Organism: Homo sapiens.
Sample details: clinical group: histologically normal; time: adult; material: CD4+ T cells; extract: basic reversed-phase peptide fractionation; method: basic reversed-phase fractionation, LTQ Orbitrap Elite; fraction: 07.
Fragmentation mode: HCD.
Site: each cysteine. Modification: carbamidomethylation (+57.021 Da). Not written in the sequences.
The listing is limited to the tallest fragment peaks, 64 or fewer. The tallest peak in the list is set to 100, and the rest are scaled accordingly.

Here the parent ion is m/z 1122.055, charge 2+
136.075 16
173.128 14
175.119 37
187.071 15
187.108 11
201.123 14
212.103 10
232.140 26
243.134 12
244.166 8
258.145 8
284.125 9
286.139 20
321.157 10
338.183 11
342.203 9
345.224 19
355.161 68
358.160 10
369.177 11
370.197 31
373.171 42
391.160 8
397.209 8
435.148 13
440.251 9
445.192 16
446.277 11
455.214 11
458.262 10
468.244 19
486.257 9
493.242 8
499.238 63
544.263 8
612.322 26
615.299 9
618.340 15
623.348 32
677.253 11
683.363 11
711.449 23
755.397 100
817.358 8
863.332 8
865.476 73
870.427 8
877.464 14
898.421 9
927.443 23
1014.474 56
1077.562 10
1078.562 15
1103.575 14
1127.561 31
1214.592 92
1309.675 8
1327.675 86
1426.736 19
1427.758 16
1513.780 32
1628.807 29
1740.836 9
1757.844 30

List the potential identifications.
ADVSIEDSVISLSGDHCIIGR (prob. 0.99)

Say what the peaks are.
173.128 -> internal SI-CO; 175.119 -> y1+; 187.071 -> b2+; 187.108 -> internal VS; 201.123 -> internal SI; 232.140 -> y2+; 243.134 -> internal IE; 258.145 -> a3+; 286.139 -> b3+; 345.224 -> y3+; 355.161 -> b4-H2O+; 358.160 -> internal IED; 373.171 -> b4+; 445.192 -> internal SIED; 458.262 -> a5+; 468.244 -> b5-H2O+; 486.257 -> b5+; 615.299 -> b6+; 618.340 -> y5+; 755.397 -> y6+; 817.358 -> b8+; 870.427 -> y7+; 898.421 -> b9-H2O+; 927.443 -> y8+; 1014.474 -> y9+; 1127.561 -> y10+; 1214.592 -> y11+; 1309.675 -> y12-H2O+; 1327.675 -> y12+; 1426.736 -> y13+; 1513.780 -> y14+; 1628.807 -> y15+; 1740.836 -> y16-NH3+; 1757.844 -> y16+

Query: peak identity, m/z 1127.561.
That peak, m/z 1127.561, is y10+: the last 10 residues (LSGDHCIIGR), charge 1+.

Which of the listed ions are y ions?
y1, y2, y3, y5, y6, y7, y8, y9, y10, y11, y12, y13, y14, y15 and y16.